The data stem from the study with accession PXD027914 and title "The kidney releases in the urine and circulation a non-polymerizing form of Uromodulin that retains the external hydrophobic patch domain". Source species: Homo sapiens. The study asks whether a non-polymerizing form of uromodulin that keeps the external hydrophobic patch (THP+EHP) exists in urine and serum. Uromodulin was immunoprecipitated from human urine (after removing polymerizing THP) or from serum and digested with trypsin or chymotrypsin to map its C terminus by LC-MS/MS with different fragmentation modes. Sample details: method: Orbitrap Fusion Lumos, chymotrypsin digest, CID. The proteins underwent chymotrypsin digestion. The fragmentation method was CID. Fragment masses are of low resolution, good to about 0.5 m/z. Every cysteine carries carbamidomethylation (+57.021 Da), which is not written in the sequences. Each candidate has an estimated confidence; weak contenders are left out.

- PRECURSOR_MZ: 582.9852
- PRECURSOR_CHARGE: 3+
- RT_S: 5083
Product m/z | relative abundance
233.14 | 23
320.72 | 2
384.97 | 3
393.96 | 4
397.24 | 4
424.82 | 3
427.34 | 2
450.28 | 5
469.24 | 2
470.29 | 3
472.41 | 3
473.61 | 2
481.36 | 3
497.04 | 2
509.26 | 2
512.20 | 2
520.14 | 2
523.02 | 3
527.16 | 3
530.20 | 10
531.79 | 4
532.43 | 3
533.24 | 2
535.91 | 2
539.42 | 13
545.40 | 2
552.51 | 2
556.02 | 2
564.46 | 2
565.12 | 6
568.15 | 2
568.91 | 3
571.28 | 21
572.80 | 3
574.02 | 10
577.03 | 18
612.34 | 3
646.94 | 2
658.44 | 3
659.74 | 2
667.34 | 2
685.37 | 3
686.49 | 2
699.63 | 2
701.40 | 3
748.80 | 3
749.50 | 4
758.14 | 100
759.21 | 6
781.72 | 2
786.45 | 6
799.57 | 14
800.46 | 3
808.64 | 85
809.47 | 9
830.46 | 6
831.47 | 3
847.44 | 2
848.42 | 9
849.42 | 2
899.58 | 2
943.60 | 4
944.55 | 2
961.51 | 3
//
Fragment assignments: b13^2+ = 758.14; b14^2+ = 808.64; y2 = 233.14; precursor-H2O^3+ = 577.03; b14-H2O^2+ = 799.57; b14^3+ = 539.42; y7 = 848.42; b7 = 786.45; b8^2+ = 450.28; b9^2+ = 531.79; b12^2+ = 701.40; y8 = 961.51; b6 = 658.44; y8^2+ = 481.36; y6 = 685.37; y7^2+ = 424.82; y7 isotope = 849.42; y6-H2O = 667.34; b8 = 899.58
Suggested sequence: TRSVTLQIYN[+0.9840]HSLTL [leaning]
Neutral mass: 1745.934 Da